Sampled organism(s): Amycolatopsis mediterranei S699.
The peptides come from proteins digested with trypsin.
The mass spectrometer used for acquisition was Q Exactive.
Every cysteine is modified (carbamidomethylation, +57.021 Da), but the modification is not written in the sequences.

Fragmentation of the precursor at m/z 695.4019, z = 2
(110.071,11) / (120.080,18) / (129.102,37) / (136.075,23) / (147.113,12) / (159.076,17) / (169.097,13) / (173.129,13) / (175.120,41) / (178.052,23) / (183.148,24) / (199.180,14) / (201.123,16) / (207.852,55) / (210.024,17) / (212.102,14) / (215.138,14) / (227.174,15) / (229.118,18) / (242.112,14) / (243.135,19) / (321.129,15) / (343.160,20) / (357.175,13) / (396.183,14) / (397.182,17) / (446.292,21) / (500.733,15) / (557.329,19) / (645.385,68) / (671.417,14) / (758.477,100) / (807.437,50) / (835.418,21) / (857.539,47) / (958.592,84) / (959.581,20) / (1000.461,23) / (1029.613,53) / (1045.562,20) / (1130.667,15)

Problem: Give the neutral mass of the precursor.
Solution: 1388.789 Da, the result of (m/z minus 1.00728) times 2.

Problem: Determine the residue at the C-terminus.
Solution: That is lysine (K).

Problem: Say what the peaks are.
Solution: 147.113 -> y1 | 446.292 -> y4 | 645.385 -> y6 | 758.477 -> y7 | 857.539 -> y8 | 958.592 -> y9 | 1029.613 -> y10 | 1130.667 -> y11 | 159.076 -> b2 | 129.102 -> y1-H2O | 557.329 -> y5-NH3 | 242.112 -> b3-H2O | 343.160 -> b4-H2O | 173.129 -> int. TV-CO | 201.123 -> int. TV

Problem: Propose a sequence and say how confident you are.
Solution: GTTTATVLAQSLVK, 0.99